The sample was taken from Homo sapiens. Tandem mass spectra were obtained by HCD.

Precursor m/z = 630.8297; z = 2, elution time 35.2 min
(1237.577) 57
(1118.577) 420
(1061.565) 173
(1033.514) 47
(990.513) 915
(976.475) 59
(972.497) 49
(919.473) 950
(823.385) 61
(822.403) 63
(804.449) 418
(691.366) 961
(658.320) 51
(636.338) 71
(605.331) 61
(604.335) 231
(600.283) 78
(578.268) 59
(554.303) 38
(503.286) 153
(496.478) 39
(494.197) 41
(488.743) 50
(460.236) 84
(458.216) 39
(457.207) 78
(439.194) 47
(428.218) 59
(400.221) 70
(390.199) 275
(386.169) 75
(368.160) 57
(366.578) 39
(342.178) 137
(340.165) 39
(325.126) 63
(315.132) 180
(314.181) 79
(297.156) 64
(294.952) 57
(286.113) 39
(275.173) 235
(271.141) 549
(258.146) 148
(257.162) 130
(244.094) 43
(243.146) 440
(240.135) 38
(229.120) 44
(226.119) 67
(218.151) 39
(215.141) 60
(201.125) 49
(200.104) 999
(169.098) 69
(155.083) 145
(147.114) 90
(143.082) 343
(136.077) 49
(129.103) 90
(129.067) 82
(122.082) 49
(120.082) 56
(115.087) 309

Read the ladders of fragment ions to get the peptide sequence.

Given a precursor m/z of 630.8297 and a charge of 2+, the neutral mass equals 1259.645 Da.

Start at 19.018 (water plus a proton) and follow the y series from the C-terminus:
y1 147.114: +128.096 = K
y2 275.173: +128.059 = Q
y3 390.199: +115.026 = D
y4 503.286: +113.087 = L/I
y5 604.335: +101.049 = T
y6 691.366: +87.031 = S
y7 804.449: +113.083 = L/I
y8 919.473: +115.024 = D
y9 990.513: +71.040 = A
y 1118.577: +128.064 = a gap that may be Q, or A + G (this step gives no order)
What remains between the final y ion and the whole peptide (MH+)? 142.08 = tentatively A + A

With a proton (1.007) as the starting point, the b ladder from the N-terminus reads:
b2 143.082: +142.075 = tentatively A + A
b3 200.104: +57.022 = G
b4 271.141: +71.037 = A
b5 342.178: +71.037 = A
b6 457.207: +115.029 = D

From these steps alone: <142.075>GAADLSTLDQK. Any L could be I.

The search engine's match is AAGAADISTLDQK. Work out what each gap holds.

The gap of 142.075 is AA, calculated 142.074.
Calculated mass 1259.636 Da; observed 1259.645 Da.

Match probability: 0.99
Annotation:
115.087,a2
129.067,int. AG
129.103,y1-H2O
143.082,b2
147.114,y1
200.104,b3
201.125,int. IS
215.141,int. TL
229.120,int. DI
243.146,a4
244.094,int. DQ
257.162,y2-H2O
258.146,y2-NH3
271.141,b4
275.173,y2
314.181,a5
315.132,int. GAAD
342.178,b5
390.199,y3
439.194,b6-H2O
457.207,b6
503.286,y4
604.335,y5
691.366,y6
804.449,y7
919.473,y8
972.497,y9-H2O
990.513,y9
1118.577,y11